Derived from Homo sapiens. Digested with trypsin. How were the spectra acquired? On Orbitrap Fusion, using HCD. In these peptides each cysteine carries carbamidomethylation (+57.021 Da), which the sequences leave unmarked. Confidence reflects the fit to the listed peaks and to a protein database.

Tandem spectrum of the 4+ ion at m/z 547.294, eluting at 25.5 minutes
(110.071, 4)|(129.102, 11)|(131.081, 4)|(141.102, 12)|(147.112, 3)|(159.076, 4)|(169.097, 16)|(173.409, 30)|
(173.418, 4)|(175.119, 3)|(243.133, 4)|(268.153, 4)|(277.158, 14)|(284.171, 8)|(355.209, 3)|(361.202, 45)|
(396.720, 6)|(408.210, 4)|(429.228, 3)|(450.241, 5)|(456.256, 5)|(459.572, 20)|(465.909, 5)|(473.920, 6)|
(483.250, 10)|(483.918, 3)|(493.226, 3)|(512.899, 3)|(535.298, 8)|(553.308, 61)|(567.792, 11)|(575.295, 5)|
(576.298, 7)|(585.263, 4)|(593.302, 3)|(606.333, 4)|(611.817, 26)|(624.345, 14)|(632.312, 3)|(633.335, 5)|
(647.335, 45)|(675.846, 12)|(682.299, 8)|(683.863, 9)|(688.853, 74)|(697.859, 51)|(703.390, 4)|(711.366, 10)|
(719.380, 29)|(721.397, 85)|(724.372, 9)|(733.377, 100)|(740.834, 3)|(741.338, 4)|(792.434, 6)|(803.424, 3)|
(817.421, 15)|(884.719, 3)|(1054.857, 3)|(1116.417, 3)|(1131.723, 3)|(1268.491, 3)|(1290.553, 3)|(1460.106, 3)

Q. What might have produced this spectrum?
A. LEGGGERRGAPAAATAPAPTAHK
Match confidence: firm

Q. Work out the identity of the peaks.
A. {"110.071": "immonium H", "129.102": "y1-H2O+", "141.102": "int(AP-CO)", "147.112": "y1+", "169.097": "int(AP)", "243.133": "b2+", "268.153": "y5-H2O++", "277.158": "y5++", "284.171": "y2+", "355.209": "y3+", "361.202": "y7++", "396.720": "y8++", "408.210": "b13+++", "456.256": "y4+", "483.250": "b10-H2O++", "535.298": "y5-H2O+", "553.308": "y5+", "575.295": "int(PAPTAH)", "576.298": "b12++", "606.333": "y6-H2O+", "611.817": "b13++", "624.345": "y6+", "647.335": "b14++", "688.853": "b15-H2O++", "697.859": "b15++", "703.390": "y7-H2O+", "721.397": "y7+", "724.372": "b16-H2O++", "733.377": "b16++", "792.434": "y8+", "817.421": "b18++"}